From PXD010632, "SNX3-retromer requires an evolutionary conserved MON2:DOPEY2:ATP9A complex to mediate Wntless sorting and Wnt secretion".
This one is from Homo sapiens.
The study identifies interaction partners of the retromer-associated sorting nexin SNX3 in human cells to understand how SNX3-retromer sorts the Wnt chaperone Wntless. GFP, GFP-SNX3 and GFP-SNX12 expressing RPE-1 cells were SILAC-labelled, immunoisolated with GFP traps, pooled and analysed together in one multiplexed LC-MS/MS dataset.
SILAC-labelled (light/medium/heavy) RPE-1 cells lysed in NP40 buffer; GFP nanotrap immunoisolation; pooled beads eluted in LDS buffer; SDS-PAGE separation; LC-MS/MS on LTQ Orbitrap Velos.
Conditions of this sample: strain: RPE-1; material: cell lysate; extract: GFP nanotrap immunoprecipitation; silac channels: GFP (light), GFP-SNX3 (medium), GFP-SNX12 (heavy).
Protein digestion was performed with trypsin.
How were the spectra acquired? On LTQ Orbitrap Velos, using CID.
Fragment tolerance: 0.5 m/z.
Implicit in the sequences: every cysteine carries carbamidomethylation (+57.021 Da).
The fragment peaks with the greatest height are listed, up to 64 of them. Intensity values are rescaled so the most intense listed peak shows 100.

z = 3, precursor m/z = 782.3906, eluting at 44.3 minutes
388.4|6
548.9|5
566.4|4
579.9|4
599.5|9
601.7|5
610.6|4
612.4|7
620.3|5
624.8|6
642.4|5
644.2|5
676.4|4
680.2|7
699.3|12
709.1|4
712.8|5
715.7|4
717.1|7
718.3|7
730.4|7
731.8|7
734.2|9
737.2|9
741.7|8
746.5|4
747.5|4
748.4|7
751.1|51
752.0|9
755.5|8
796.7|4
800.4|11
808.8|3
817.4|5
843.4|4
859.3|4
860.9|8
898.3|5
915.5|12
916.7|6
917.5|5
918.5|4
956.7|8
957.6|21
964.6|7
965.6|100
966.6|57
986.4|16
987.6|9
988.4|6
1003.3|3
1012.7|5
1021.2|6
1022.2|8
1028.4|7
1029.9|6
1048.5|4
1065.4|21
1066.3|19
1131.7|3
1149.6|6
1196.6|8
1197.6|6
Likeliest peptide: SQAEPLSGNK(+8.01)EPLADTSSNQQK(+8.01)
Confidence: 0.99
Mods: a heavy SILAC label on K10 and a heavy SILAC label on K22 | Theoretical neutral mass: 2344.1477 Da | Mass error: +0.9 ppm | Bonds covered: 8 of 21 | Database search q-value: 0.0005 | Residues whose order the peaks leave open: S1-Q2, A3-E4, P5-E11, P12-L13, S18-K22
Interpreted peaks: 612.4 y5; 699.3 y6; 800.4 y7; 898.3 y8-NH3; 915.5 y8; 965.6 y18++; 986.4 y9; 1065.4 y20++; 1149.6 b11; 1196.6 y11; 1197.6 y11 isotope